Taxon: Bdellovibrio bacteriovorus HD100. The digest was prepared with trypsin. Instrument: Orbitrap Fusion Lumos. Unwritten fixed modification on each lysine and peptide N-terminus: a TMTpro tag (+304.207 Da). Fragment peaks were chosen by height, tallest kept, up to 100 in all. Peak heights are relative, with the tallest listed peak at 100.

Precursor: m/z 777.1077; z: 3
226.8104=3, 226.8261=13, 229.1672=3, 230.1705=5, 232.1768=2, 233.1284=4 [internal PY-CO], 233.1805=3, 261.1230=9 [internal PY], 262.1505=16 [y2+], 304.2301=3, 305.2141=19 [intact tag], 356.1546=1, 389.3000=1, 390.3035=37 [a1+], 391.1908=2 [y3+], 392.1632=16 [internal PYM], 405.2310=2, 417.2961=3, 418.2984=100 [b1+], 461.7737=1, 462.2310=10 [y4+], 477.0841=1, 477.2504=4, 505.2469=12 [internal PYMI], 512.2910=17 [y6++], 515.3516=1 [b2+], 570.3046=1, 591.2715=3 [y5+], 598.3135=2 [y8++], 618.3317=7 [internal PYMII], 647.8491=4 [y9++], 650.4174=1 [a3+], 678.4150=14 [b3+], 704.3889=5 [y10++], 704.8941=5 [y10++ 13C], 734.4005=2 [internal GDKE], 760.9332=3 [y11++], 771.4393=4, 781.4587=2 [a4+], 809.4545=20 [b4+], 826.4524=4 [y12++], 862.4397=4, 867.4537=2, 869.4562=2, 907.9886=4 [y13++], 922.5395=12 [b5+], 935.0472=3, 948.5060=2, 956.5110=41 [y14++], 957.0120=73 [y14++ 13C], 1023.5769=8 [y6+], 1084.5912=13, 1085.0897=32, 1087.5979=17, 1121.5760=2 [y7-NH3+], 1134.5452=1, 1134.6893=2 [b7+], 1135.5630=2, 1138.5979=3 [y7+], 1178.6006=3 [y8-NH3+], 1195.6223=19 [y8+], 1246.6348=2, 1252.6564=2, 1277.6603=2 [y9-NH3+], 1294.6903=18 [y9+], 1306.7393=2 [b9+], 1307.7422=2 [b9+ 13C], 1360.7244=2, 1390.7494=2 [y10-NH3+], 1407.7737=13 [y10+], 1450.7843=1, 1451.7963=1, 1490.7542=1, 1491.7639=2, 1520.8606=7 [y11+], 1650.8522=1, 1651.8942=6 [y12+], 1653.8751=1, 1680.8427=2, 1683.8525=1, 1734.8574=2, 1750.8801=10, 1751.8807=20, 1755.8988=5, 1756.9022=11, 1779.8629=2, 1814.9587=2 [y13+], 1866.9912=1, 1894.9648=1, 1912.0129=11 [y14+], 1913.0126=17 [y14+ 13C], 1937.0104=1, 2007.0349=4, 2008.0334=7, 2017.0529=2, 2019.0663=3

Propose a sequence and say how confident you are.
IPYMIIVGDKEAESR
Conf.: firm
Next best: none

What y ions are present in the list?
y2, y3, y4, y5, y6, y7, y8, y9, y10, y11, y12, y13 and y14.

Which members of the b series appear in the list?
b1, b2, b3, b4, b5, b7 and b9.

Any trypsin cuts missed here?
Yes: after K10 (1 in all).

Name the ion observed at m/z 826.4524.
m/z 826.4524 is y12++: the last 12 residues (MIIVGDKEAESR), charge 2+.